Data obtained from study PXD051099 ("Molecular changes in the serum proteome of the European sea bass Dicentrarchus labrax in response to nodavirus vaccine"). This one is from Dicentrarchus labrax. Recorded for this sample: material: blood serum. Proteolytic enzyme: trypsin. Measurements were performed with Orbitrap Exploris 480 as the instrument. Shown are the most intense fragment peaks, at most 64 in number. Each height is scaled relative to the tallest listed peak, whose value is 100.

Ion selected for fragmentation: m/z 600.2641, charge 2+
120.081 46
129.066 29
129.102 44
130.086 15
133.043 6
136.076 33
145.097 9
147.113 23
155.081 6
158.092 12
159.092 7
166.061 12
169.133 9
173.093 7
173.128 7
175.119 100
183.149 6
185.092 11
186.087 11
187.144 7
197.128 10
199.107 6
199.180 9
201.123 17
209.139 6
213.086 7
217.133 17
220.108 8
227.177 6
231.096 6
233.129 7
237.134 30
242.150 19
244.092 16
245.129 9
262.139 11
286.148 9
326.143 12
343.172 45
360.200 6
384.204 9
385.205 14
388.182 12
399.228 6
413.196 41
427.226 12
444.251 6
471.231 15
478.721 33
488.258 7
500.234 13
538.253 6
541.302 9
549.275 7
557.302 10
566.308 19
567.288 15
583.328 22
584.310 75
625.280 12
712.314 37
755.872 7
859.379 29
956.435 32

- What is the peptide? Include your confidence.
  GADPFSSFEDK
Chance of being right: 0.99

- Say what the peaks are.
  120.081 → immonium F
129.066 → b(2)
129.102 → y(1)-H2O
130.086 → y(1)-NH3
147.113 → y(1)
244.092 → b(3)
262.139 → y(2)
478.721 → y(8)++
538.253 → y(4)
625.280 → y(5)
712.314 → y(6)
859.379 → y(7)
956.435 → y(8)

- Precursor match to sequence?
  The calculated m/z equals 600.2644; accordingly, the error equals -0.5 ppm.

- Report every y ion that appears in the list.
  y1, y2, y4, y5, y6, y7 and y8.

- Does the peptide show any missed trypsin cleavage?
  Count: 0.